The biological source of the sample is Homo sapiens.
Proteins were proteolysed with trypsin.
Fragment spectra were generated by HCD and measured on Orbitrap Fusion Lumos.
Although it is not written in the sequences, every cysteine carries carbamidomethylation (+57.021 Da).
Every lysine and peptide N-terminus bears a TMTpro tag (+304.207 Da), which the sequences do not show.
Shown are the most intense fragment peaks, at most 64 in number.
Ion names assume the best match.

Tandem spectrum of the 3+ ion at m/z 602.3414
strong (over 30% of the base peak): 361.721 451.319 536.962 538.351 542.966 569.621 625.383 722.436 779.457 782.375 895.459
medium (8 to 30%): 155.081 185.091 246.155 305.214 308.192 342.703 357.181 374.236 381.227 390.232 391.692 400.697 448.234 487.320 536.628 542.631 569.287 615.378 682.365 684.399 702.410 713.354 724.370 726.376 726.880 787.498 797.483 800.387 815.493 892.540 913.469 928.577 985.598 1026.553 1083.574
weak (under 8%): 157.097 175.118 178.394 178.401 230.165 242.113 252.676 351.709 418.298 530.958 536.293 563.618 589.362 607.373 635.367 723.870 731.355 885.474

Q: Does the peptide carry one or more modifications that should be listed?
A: Yes, it carries phosphorylation on S1.

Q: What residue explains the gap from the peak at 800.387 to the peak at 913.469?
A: A gap of 113.082 fits leucine or isoleucine (L/I), residue mass 113.084.

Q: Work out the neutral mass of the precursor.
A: 1804.002 Da [(m/z − 1.00728) × 3].

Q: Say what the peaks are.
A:
y5+: 779.457
b4-H2O+: 782.375
y4+: 722.436
y3+: 625.383
y2+: 538.351
y4++: 361.721
y1+: 451.319
b5-H2O+: 895.459
b6-H3PO4+: 928.577
b5-H3PO4+: 815.493
b7-H3PO4+: 985.598
b3+: 713.354
b4+: 800.387
b4-H3PO4+: 702.410
y5++: 390.232
y6+: 892.540
b6+: 1026.553
b2-H3PO4+: 487.320
b3-H3PO4+: 615.378
b5+: 913.469
b7+: 1083.574
internal GP: 155.081
internal PS: 185.091
cleaved tag: 305.214
y5-H2O++: 381.227
internal PS-CO: 157.097
internal GPS: 242.113
y3-H2O+: 607.373
a5+: 885.474

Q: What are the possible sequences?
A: S[Phospho]LQSLLGPSSK
Conf.: almost certain

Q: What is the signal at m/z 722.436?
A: m/z: 722.436 | Ion: y4+ | Description: the last 4 residues (PSSK), charge 1+

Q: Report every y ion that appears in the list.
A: y1, y2, y3, y4, y5 and y6.